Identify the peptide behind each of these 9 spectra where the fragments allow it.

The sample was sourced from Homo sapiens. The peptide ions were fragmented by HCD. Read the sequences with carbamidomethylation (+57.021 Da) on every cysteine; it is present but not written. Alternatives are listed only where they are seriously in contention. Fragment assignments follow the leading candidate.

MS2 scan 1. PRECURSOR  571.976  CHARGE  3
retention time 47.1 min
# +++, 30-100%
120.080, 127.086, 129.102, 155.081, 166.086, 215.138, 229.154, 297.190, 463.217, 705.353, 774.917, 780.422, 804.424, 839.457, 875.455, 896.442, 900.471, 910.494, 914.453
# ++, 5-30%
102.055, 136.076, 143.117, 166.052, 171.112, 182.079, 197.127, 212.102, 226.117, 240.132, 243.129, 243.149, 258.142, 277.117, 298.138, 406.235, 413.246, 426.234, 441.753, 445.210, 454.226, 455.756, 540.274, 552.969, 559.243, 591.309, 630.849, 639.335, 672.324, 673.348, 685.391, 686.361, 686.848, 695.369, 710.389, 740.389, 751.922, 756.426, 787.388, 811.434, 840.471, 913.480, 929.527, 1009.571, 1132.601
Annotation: 166.086 is y_1, 463.217 is y_4, 591.309 is y_5, 705.353 is y_6, 804.424 is y_7, 875.455 is y_8, 1132.601 is y_11, 630.849 is y_12 2+, 695.369 is y_13 2+, 780.422 is y_15 2+, 552.969 is y_16 3+, 155.081 is b_2, 212.102 is b_3, 454.226 is b_5, 740.389 is b_8, 839.457 is b_9, 910.494 is b_10, 455.756 is b_10 2+, 1009.571 is b_11, 710.389 is b_15 2+, 774.917 is b_16 2+, 277.117 is y_2-H2O, 445.210 is y_4-H2O, 787.388 is y_7-NH3, 686.361 is y_13-H2O 2+, 686.848 is y_13-NH3 2+, 127.086 is a_2, 426.234 is a_5, 143.117 is int(GL-CO), 171.112 is int(GL), 240.132 is int(EK-H2O), 258.142 is int(EK), 297.190 is int(KPA), 298.138 is int(PAE), 413.246 is int(AVNK), 102.055 is immonium E, 120.080 is immonium F
Shortlist: {"GPGLEKTGVAVNKPAEF": "confident, 99%"}
Chemical formula: C77H124N20O24; Monoisotopic mass: 1712.9097 Da; Explained intensity: 64%; Precursor neutral mass: 1712.906 Da

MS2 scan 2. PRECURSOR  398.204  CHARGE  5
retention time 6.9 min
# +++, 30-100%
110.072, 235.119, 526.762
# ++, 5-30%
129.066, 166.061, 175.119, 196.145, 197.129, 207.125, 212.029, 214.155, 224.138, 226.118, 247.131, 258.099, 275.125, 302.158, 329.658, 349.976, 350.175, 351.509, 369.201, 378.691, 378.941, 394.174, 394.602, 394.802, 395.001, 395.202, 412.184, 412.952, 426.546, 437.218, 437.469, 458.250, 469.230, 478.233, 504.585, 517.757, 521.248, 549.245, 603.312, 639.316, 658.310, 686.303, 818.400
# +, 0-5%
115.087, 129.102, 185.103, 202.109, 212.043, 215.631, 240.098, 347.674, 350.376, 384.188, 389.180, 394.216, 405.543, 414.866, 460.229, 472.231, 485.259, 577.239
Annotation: 175.119 is y_1, 369.201 is y_3, 185.103 is y_3 2+, 603.312 is y_5, 302.158 is y_5 2+, 818.400 is y_7, 478.233 is y_8 2+, 526.762 is y_9 2+, 351.509 is y_9 3+, 639.316 is y_11 2+, 426.546 is y_11 3+, 472.231 is y_12 3+, 504.585 is y_13 3+, 349.976 is y_15 5+, 469.230 is y_8-H2O 2+, 517.757 is y_9-H2O 2+, 224.138 is b_2-H2O, 458.250 is b_4-H2O, 214.155 is a_2, 394.602 is parent-H2O 5+, 394.802 is parent-NH3 5+, 207.125 is int(PH-CO), 226.118 is int(PQ), 235.119 is int(PH), 460.229 is int(PHPQ), 110.072 is immonium H, 350.175 is y_15 5+ isotope, 350.376 is y_15 5+ 2nd isotope, 395.001 is parent-NH3 5+ isotope, 395.202 is parent-NH3 5+ 2nd isotope
Shortlist: {"QIPHPHPQPHSQPHGHR": "confident, 99%"}
Chemical formula: C87H127N33O22; Monoisotopic mass: 1985.9833 Da; Explained intensity: 61%; Precursor neutral mass: 1985.984 Da

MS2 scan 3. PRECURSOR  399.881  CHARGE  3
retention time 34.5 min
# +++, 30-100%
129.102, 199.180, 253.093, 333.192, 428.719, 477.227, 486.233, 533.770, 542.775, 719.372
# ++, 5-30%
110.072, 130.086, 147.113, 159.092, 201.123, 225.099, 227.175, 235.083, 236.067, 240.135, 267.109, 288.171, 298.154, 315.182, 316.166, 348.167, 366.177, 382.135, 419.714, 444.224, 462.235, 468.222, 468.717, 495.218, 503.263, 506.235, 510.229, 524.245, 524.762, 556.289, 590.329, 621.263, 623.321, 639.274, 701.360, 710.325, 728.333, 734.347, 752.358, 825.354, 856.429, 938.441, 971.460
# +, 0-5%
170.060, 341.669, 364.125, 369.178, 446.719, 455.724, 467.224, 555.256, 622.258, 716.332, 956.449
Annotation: 147.113 is y_1, 333.192 is y_2, 462.235 is y_3, 590.329 is y_4, 719.372 is y_5, 856.429 is y_6, 428.719 is y_6 2+, 971.460 is y_7, 486.233 is y_7 2+, 542.775 is y_8 2+, 227.175 is b_2, 240.135 is b_4 2+, 129.102 is y_1-H2O, 130.086 is y_1-NH3, 315.182 is y_2-H2O, 316.166 is y_2-NH3, 444.224 is y_3-H2O, 701.360 is y_5-H2O, 419.714 is y_6-H2O 2+, 477.227 is y_7-H2O 2+, 533.770 is y_8-H2O 2+, 199.180 is a_2, 225.099 is int(DH-CO), 253.093 is int(DH), 267.109 is int(HE), 364.125 is int(DHE-H2O), 366.177 is int(LDH), 382.135 is int(DHE), 495.218 is int(LDHE), 510.229 is int(DHEK), 524.245 is int(HEKE), 110.072 is immonium H, 159.092 is immonium W
Shortlist: {"LLDHEKEWK": "confident, 99%"}
Chemical formula: C55H84N14O16; Monoisotopic mass: 1196.6190 Da; Explained intensity: 78%; Precursor neutral mass: 1196.621 Da

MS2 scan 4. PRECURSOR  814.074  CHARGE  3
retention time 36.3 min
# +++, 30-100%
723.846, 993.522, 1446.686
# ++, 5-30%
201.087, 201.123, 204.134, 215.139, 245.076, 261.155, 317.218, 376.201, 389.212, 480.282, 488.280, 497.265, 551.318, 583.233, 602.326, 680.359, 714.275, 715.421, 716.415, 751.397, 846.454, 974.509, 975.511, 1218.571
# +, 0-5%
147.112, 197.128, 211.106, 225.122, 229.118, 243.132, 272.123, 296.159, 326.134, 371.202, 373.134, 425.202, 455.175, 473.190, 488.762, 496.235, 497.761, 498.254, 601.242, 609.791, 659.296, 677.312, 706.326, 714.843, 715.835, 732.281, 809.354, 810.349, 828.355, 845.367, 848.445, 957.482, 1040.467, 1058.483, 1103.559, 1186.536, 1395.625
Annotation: 147.112 is y_1, 261.155 is y_2, 389.212 is y_3, 488.280 is y_4, 602.326 is y_5, 846.454 is y_7, 974.509 is y_8, 1103.559 is y_9, 1218.571 is y_10, 609.791 is y_10 2+, 1446.686 is y_12, 723.846 is y_12 2+, 497.761 is b_8 2+, 371.202 is y_3-H2O, 957.482 is y_8-NH3, 714.843 is y_12-H2O 2+, 425.202 is b_7-NH3 2+, 373.134 is int(DEQ), 473.190 is int(EVDE), 975.511 is y_8 isotope
Shortlist: {"FRGRMSMKEVDEQMLNVQNK": "probable, 90%"}
Chemical formula: C101H170N32O32S3; Monoisotopic mass: 2439.1821 Da; Explained intensity: 37%; Precursor neutral mass: 2439.200 Da

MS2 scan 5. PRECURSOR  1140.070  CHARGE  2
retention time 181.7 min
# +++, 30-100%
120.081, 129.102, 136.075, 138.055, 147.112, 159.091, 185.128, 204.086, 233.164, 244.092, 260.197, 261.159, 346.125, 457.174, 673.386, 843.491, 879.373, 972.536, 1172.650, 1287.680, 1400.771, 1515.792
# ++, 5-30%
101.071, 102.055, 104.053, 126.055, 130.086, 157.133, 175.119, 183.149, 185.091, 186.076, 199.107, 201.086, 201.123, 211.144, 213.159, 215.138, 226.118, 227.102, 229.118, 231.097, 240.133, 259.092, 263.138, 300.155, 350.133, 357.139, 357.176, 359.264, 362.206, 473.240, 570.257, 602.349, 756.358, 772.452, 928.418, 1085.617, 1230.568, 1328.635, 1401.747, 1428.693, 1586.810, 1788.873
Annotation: 147.112 is y_1, 260.197 is y_2, 359.264 is y_3, 602.349 is y_5, 673.386 is y_6, 772.452 is y_7, 843.491 is y_8, 972.536 is y_9, 1085.617 is y_10, 1172.650 is y_11, 1287.680 is y_12, 1400.771 is y_13, 1515.792 is y_14, 1586.810 is y_15, 1788.873 is y_17, 261.159 is b_2, 362.206 is b_3, 879.373 is b_8, 129.102 is y_1-H2O, 130.086 is y_1-NH3, 473.240 is b_4-H2O, 233.164 is a_2, 201.086 is int(EA), 201.123 is int(SI), 213.159 is int(VL), 215.138 is int(LT), 229.118 is int(DL), 231.097 is int(TQ[+0.9840]), 244.092 is int(NE), 300.155 is int(ADL), 346.125 is int(TQ[+0.9840]D), 102.055 is immonium E, 120.081 is immonium F
Shortlist: {"FLTQ[+0.9840]DSADLDSIEAVANEVLK": "confident, 98%"}
Chemical formula: C99H159N23O38; Monoisotopic mass: 2278.1216 Da; Explained intensity: 63%; Precursor neutral mass: 2278.125 Da

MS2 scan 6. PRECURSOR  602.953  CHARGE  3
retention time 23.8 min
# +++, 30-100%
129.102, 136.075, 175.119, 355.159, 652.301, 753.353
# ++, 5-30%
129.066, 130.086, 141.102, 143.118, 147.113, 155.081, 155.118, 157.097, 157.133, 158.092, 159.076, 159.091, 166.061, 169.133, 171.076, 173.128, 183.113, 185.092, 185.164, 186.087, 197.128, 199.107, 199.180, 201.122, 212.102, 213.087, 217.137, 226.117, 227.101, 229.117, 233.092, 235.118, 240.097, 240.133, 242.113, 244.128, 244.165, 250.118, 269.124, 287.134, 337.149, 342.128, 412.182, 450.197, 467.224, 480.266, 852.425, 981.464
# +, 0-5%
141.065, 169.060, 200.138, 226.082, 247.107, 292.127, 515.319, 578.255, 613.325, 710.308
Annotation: 175.119 is y_1, 467.224 is y_3, 652.301 is y_5, 753.353 is y_6, 852.425 is y_7, 981.464 is y_8, 201.122 is b_2, 158.092 is y_1-NH3, 287.134 is y_2-NH3, 450.197 is y_3-NH3, 578.255 is y_4-NH3, 183.113 is b_2-H2O, 710.308 is b_7-NH3, 173.128 is a_2, 129.102 is int(GV-CO), 141.065 is int(TG-H2O), 157.097 is int(GV), 159.076 is int(TG), 185.092 is int(DP-CO), 186.087 is int(QG), 199.107 is int(PE-CO), 213.087 is int(DP), 227.101 is int(PE), 229.117 is int(VE), 292.127 is int(QY), 337.149 is int(PEQ-H2O), 342.128 is int(DPE), 355.159 is int(PEQ), 412.182 is int(PEQG), 136.075 is immonium Y
Shortlist: {"LSDPEQGVEVTGQYER": "probable, 90%"}
Chemical formula: C76H119N21O30; Monoisotopic mass: 1805.8432 Da; Explained intensity: 66%; Precursor neutral mass: 1805.837 Da

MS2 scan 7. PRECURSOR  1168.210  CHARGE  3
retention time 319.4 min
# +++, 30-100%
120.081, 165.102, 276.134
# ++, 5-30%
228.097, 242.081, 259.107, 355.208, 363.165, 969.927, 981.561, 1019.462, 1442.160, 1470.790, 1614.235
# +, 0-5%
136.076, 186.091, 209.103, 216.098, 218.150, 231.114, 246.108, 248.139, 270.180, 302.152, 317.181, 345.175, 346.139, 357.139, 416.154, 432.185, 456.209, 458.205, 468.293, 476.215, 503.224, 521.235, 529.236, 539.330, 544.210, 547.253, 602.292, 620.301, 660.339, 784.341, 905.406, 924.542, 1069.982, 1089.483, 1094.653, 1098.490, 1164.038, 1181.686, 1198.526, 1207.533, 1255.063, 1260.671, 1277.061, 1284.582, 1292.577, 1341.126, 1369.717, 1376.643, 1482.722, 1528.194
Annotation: 1284.582 is y_22 2+, 1341.126 is y_23 2+, 1376.643 is y_24 2+, 1442.160 is y_25 2+, 1614.235 is y_29 2+, 276.134 is b_2, 363.165 is b_3, 521.235 is b_5, 620.301 is b_6, 209.103 is y_2-H2O, 259.107 is b_2-NH3, 346.139 is b_3-NH3, 432.185 is b_4-H2O, 503.224 is b_5-H2O, 602.292 is b_6-H2O, 248.139 is a_2, 216.098 is int(QS), 228.097 is int(SSA-H2O), 231.114 is int(VM), 246.108 is int(SSA), 270.180 is int(LVG), 302.152 is int(AVM), 345.175 is int(SSAV), 120.081 is immonium F, 136.076 is immonium Y
Shortlist: {"FQSSAVMALQEACESYLVGLFEDTNLCVIHA": "possible, 60%"}
Precursor neutral mass: 3501.608 Da

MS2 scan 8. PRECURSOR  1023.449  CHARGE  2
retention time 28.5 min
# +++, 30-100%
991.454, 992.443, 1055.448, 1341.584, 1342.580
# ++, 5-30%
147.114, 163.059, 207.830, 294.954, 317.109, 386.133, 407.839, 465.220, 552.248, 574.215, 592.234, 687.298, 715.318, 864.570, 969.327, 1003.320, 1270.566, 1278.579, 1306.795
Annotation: 147.114 is y_1, 465.220 is y_4, 552.248 is y_5, 715.318 is y_6, 1055.448 is y_9, 1270.566 is y_11, 1341.584 is y_12, 592.234 is b_6, 991.454 is b_10, 574.215 is b_6-H2O, 687.298 is b_7-H2O, 317.109 is int(SDN), 1342.580 is y_12 isotope
Shortlist: {"STSDNSIANTPQDYSGNM[+15.9949]K": "probable, 90%"}
Chemical formula: C81H128N24O36S; Monoisotopic mass: 2044.8644 Da; Explained intensity: 68%; Precursor neutral mass: 2044.883 Da

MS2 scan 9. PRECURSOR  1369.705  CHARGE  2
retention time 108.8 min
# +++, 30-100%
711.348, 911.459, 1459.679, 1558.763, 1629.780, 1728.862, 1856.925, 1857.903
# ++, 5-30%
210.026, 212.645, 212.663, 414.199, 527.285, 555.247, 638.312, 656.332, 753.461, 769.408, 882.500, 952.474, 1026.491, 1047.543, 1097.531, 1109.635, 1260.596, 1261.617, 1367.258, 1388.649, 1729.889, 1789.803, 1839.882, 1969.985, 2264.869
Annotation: 555.247 is y_4, 711.348 is y_5, 911.459 is y_7, 1026.491 is y_8, 1097.531 is y_9, 1260.596 is y_10, 1388.649 is y_11, 1459.679 is y_12, 1558.763 is y_13, 1629.780 is y_14, 1728.862 is y_15, 1856.925 is y_16, 1969.985 is y_17, 656.332 is b_6, 769.408 is b_7, 882.500 is b_8, 1109.635 is b_10, 1839.882 is y_16-NH3, 638.312 is b_6-H2O, 414.199 is int(IGQD)
Shortlist: {"LEIGQDLIQVAVAQYADTVRPEFY": "confident, 99%"}
Chemical formula: C125H192N30O39; Monoisotopic mass: 2737.3963 Da; Explained intensity: 75%; Precursor neutral mass: 2737.395 Da